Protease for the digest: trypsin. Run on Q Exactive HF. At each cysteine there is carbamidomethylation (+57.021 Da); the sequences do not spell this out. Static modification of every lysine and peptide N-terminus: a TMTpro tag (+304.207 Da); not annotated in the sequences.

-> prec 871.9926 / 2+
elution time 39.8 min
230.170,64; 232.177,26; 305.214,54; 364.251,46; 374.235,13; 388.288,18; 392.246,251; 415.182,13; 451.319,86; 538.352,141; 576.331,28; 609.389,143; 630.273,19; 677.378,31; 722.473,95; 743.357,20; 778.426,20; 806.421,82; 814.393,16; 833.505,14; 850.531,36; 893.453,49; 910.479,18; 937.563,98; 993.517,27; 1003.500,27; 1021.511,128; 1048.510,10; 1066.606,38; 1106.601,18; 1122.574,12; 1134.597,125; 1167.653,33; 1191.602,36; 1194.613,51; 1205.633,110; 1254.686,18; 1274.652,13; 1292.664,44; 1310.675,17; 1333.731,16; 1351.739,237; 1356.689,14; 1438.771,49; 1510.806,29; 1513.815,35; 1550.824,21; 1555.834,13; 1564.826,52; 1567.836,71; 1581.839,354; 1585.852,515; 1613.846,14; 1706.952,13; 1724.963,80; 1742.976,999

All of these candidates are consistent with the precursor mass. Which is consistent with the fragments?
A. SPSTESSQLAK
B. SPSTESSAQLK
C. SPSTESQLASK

Final answer: C, SPSTESQLASK.

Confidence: 99%
Fragment matches:
451.32 → y1
538.35 → y2
609.39 → y3
722.47 → y4
850.53 → y5
937.56 → y6
1066.61 → y7
1167.65 → y8
1254.69 → y9
1351.74 → y10
392.25 → b1
576.33 → b3
677.38 → b4
806.42 → b5
893.45 → b6
1021.51 → b7
1134.60 → b8
1205.63 → b9
1292.66 → b10
833.51 → y5-NH3
1333.73 → y10-H2O
1003.50 → b7-H2O
1274.65 → b10-H2O
364.25 → a1
778.43 → a5
993.52 → a7
1106.60 → a8
1742.98 → prec
415.18 → internal PSTE
630.27 → internal PSTESQ
305.21 → tag ion